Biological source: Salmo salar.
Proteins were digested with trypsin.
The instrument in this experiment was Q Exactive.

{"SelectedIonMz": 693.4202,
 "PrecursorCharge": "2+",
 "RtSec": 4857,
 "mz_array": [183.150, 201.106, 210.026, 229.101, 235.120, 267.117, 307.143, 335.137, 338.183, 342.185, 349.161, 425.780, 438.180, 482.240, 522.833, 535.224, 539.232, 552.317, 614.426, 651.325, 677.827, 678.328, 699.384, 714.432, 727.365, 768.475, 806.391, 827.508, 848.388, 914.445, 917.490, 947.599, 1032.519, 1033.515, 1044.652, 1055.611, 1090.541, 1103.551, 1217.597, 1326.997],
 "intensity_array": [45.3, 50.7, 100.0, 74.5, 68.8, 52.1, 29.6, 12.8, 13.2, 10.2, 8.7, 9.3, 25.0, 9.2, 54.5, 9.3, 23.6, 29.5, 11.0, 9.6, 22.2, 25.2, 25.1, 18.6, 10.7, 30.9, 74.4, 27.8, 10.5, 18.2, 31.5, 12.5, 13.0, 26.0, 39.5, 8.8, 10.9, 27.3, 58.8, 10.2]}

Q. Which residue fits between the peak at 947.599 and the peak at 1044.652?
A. For a gap of 97.053, the match is proline (P), with residue mass 97.053.

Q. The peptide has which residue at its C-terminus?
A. K = lysine.

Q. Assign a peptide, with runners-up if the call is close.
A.
  PMLPPHVVLAIAK (prob. 0.99)

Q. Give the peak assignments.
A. y6 = 614.426, y8(2+) = 425.780, y9 = 947.599, y10 = 1044.652, y10(2+) = 522.833, b2 = 229.101, b3 = 342.185, b10 = 1055.611, a2 = 201.106

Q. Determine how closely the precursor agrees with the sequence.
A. The error is -0.4 ppm relative to the theoretical m/z of 693.4205.

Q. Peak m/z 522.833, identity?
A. What appears at m/z 522.833 is y10(2+), namely the last 10 residues (PPHVVLAIAK), charge 2+.